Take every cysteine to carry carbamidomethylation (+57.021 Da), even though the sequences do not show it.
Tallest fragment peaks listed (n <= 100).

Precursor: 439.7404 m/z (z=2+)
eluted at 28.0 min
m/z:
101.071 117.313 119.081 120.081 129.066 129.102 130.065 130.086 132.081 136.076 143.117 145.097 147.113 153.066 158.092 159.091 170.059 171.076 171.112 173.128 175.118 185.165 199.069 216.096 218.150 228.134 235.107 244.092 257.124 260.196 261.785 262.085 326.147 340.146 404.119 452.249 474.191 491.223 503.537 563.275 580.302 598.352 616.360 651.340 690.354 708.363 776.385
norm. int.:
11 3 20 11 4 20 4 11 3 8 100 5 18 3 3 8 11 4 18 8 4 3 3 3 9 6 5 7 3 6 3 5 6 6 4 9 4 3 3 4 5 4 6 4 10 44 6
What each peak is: 147.113 is y1+ +K; 218.150 is y2+ +A; 452.249 is y4+ +SF; 580.302 is y5+ +Q; 651.340 is y6+ +A; 708.363 is y7+ +G; 171.112 is b2+ +AV; 228.134 is b3+ +G; 129.102 is y1-H2O+; 130.086 is y1-NH3+; 563.275 is y5-NH3+; 690.354 is y7-H2O+; 143.117 is a2+; 129.066 is internal GA; 216.096 is internal QS; 235.107 is internal SF; 257.124 is internal GAQ; 101.071 is imm Q; 120.081 is imm F
Best match: AVGAQSFAK
Certainty: secure, 99%
Molecular formula: C39H63N11O12 | Calculated monoisotopic mass: 877.4658 Da | Mass error: +0.5 ppm | Matched intensity: 65% | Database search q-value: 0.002 | Neutral mass: 877.466 Da

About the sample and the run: Sample from Saccharomycopsis capsularis. Cells scraped from YM agar after 24 days at 25°C; PreOmics iST lysis and LysC/trypsin digestion, with or without iST pseudo-fractionation; nanoLC C18 with 60 or 180 min gradient; Q Exactive DDA top-12 HCD. For digestion, trypsin was used. Data were collected with HCD fragmentation on Q Exactive.